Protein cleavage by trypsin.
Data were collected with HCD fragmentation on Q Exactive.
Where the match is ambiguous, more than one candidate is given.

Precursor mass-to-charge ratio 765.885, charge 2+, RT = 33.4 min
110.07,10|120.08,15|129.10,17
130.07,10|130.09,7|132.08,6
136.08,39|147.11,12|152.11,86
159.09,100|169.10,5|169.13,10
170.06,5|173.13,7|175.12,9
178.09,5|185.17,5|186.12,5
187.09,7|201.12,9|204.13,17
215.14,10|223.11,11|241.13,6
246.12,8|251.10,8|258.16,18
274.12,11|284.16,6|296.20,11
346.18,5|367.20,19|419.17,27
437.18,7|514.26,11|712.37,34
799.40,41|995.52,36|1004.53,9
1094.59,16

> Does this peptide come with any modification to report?
Yes. Mods: crotonylation on K5.

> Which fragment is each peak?
y(1) +K (147.11), y(2) +G (204.13), y(3) +Y (367.20), y(4) +F (514.26), y(6) +PT (712.37), y(7) +S (799.40), y(8) +K(cr) (995.52), y(9) +V (1094.59), b(2) +YS (251.10), b(3) +W (437.18), y(1)-H2O (129.10), y(1)-NH3 (130.09), y(2)-H2O (186.12), b(3)-H2O (419.17), a(2) (223.11), internal-SW-CO (246.12), internal-SW (274.12), internal-K(cr)S (284.16), internal-VK(cr) (296.20), internal-PTF (346.18), F immonium (120.08), Y immonium (136.08), W immonium (159.09)

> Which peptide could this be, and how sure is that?
1. YSWVK(cr)SPTFYGK (confident)

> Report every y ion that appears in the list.
y1, y2, y3, y4, y6, y7, y8 and y9.

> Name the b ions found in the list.
b2 and b3.

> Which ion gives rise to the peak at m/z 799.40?
The peak at m/z 799.40 is the ion y(7), which here means the last 7 residues (SPTFYGK), charge 1+.